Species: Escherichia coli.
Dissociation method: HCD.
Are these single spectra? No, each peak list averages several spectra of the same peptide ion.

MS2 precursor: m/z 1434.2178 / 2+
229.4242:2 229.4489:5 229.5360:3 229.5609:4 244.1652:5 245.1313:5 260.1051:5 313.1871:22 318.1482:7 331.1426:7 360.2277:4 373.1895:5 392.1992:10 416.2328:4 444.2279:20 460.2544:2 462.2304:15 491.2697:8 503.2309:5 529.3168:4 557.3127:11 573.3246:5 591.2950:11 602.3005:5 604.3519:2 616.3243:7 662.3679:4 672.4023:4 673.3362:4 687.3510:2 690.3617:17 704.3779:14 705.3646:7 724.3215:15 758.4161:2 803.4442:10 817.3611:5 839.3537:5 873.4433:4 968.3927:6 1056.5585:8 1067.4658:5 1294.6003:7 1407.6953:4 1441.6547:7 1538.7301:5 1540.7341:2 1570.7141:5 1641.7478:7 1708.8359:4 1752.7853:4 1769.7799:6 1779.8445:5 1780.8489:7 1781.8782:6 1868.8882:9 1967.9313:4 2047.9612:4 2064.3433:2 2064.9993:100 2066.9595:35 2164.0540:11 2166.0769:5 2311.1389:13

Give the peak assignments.
ion	m/z
y4	462.2304
y6 +FD	724.3215
y7 +D	839.3537
y8 +E	968.3927
y9 +V	1067.4658
y11 +NL	1294.6003
y12 +F	1441.6547
y13 +E	1570.7141
y14 +A	1641.7478
y15 +Q	1769.7799
y16 +V	1868.8882
y17 +V	1967.9313
y18 +P	2064.9993
y19 +V	2164.0540
y20 +F	2311.1389
b3 +IAQ	313.1871
b4 +M	444.2279
b5 +I	557.3127
b6 +F	704.3779
b7 +V	803.4442
y3-H2O	373.1895
y15-NH3	1752.7853
y18-NH3	2047.9612
b6-NH3	687.3510
a4	416.2328
a5	529.3168
internal-MI	245.1313
internal-QM	260.1051
internal-AQM	331.1426
internal-IFV	360.2277
internal-MIF	392.1992
internal-MIFV	491.2697

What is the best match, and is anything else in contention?
IAQMIFVPVVQAEFNLVEDFDATDR
Estimated probability: 99%

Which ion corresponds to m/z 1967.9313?
The peak at m/z 1967.9313 belongs to y17, i.e. the last 17 residues (VVQAEFNLVEDFDATDR), charge 1+.

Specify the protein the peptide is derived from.
Deoxyuridine 5'-triphosphate nucleotidohydrolase (dut, P06968), residues 117 to 141.

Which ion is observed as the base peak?
The ion y18 accounts for m/z 2064.9993: the last 18 residues (PVVQAEFNLVEDFDATDR), charge 1+.